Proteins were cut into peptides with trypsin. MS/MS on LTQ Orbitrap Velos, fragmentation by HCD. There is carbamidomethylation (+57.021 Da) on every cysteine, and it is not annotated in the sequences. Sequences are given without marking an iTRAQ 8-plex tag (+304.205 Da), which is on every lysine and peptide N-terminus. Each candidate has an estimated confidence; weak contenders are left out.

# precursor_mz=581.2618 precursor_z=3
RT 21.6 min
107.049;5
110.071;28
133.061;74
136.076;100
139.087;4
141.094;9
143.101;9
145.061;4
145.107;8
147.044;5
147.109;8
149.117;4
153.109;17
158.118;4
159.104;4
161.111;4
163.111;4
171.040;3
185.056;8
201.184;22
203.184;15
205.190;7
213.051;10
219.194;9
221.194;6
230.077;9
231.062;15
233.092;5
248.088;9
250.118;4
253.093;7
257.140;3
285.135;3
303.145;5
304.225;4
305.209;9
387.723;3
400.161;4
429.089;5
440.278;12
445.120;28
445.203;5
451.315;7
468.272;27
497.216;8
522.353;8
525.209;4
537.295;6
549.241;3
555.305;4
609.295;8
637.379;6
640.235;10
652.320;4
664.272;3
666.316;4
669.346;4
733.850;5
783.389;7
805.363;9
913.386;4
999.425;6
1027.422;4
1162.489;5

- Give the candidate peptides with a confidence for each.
  YSGGNYRDNYDN
Confidence: confident
Alternative assignments: none

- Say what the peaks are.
  y1 at 133.061 | immonium Y at 136.076 | internal SG at 145.061 | y2-H2O at 230.077 | y2-NH3 at 231.062 | y2 at 248.088 | intact tag at 305.209 | a1 at 440.278 | b1 at 468.272 | b2-H2O at 537.295 | internal NYRD at 549.241 | b2 at 555.305 | b8^2 at 609.295 | y5 at 640.235 | b9^2 at 666.316 | b4 at 669.346 | b5 at 783.389 | b11^2 at 805.363